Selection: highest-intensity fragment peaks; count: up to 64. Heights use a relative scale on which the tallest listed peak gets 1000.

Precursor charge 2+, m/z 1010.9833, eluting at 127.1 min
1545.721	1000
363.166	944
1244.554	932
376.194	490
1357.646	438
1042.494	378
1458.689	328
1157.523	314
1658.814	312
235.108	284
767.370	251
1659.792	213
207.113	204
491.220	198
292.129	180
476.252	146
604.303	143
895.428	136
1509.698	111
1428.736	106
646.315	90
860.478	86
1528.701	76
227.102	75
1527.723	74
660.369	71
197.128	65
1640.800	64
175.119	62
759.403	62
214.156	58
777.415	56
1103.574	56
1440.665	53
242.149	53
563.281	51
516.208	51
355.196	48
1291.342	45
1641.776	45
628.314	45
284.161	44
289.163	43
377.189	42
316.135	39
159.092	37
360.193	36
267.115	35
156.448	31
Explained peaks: 1545.721 -> y14, 363.166 -> b3, 1244.554 -> y11, 376.194 -> y4, 1357.646 -> y12, 1042.494 -> y9, 1458.689 -> y13, 1157.523 -> y10, 1658.814 -> y15, 235.108 -> b2, 767.370 -> y7, 207.113 -> a2, 491.220 -> y5, 292.129 -> YQ internal, 476.252 -> b4, 604.303 -> y6, 895.428 -> y8, 646.315 -> b6-H2O, 1528.701 -> y14-NH3, 1527.723 -> y14-H2O, 1640.800 -> y15-H2O, 175.119 -> y1, 759.403 -> b7-H2O, 214.156 -> QI-CO internal, 777.415 -> b7, 1440.665 -> y13-H2O, 242.149 -> QI internal, 563.281 -> b5, 1641.776 -> y15-NH3, 289.163 -> y3
First choice: AYQISTLSDFQYIDSGGR
Confidence: near certain
Modified residues: none
Formula: C89H133N23O31
Calculated mass: 2019.9538 Da
Matched intensity: 86%
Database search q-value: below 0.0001
Observed mass: 2019.952 Da
Order not fixed by the main ion series: A1-Y2

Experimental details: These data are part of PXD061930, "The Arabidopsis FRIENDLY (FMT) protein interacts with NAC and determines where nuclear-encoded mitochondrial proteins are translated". Material from Arabidopsis thaliana was analysed. The study asks which proteins are near the Arabidopsis FRIENDLY (FMT) protein during translation, using TurboID proximity labelling. Seedlings expressing Turbo-FMT or the Turbo-YFP control were labelled with biotin, with or without prior cycloheximide to block translation. Biotinylated proteins were purified and identified by LC-MS/MS. Conditions of this sample: material: seedlings; time: 8 days growth, 6 h biotin labelling; medium: liquid medium; extract: streptavidin-purified biotinylated proteins, on-bead trypsin digest. The sample was digested using trypsin. Mass spectrometer used: Q Exactive Plus.